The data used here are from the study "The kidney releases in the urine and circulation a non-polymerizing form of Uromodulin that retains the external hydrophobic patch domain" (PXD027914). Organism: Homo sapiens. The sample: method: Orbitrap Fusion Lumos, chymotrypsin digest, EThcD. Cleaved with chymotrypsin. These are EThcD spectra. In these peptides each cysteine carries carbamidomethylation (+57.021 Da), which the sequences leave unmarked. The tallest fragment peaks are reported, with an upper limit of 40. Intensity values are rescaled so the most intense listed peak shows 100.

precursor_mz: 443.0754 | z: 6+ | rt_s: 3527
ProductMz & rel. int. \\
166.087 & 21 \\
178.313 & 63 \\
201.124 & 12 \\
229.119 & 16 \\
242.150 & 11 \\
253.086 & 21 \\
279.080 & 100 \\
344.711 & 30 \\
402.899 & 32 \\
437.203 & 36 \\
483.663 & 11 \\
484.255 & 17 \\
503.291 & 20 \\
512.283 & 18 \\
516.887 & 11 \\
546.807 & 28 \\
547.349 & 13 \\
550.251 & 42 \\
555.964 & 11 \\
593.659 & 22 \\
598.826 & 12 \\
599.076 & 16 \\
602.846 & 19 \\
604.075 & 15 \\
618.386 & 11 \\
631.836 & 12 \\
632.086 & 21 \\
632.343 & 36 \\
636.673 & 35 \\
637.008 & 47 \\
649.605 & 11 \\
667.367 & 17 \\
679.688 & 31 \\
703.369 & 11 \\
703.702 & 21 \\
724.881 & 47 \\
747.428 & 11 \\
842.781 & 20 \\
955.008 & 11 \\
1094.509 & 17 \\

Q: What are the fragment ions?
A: 166.087: y1 +F; 503.291: y8++; 546.807: y9++ +S; 547.349: z4; 618.386: z5 +A; 747.428: z6 +E; 602.846: z10++; 667.367: z11++ +E; 724.881: z12++ +D; 242.150: b2 +LQ; 402.899: c11+++; 484.255: c13+++ +DE; 555.964: c15+++ +KS; 593.659: c16+++ +L; 636.673: c17+++ +E; 679.688: c18+++ +E; 703.369: c19+++ +A; 637.008: c17+++ isotope; 703.702: c19+++ isotope

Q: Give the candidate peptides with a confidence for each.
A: LQPGSPRKPPMDEKSLEEARKIF
Posterior probability: 99%

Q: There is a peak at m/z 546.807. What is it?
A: The signal at m/z 546.807 corresponds to y9++, namely the last 9 residues (SLEEARKIF), charge 2+.

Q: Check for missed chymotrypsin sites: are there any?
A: The chain stayed uncut after L1 and L16, which makes 2.

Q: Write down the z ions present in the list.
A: z4, z5, z6, z10, z11 and z12.